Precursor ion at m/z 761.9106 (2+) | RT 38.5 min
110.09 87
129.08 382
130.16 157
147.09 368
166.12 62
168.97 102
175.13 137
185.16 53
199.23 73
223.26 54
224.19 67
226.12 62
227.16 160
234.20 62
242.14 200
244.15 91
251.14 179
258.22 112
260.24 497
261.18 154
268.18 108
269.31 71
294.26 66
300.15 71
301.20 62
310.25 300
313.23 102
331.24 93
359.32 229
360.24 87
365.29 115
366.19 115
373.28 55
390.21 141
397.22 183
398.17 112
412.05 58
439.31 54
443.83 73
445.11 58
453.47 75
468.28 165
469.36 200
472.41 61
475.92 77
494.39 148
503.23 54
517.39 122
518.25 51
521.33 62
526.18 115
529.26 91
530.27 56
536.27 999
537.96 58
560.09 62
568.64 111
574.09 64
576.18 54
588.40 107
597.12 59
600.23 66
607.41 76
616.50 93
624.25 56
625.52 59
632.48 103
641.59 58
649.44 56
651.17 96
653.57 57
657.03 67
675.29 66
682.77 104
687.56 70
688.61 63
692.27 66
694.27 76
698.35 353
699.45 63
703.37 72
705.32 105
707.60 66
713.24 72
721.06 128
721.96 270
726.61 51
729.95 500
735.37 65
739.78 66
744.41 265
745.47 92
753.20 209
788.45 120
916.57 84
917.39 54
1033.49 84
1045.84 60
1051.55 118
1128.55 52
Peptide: ASTAM[+15.9949]EKTNTIVLK 99%
Modifications: oxidation on M5; Monoisotopic mass: 1521.8072 Da; Intensity explained: 24%; Bond coverage: 7 of 13; Neutral mass: 1521.807 Da
Identified fragments:
y1 147.09
y3 359.32
y4 472.41
y6 687.56
y7 788.45
y8 916.57
b4 331.24
b6 607.41
b7 735.37
b10 1051.55
y1-H2O 129.08
b4-H2O 313.23
b10-H2O 1033.49
b3-H2O or y2-H2O 242.14
y2 or b3 260.24
y11++ or b12++ 632.48
precursor-H2O++ 753.20
y8 13C 917.39

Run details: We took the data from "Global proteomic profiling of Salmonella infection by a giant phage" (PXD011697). Species sampled: Salmonella phage SPN3US. Sample details: material: cells; medium: M9CA medium with glucose. The protease here was trypsin. Data acquired on Orbitrap Fusion Lumos. Low-resolution MS/MS; allow 0.5 m/z on fragment masses.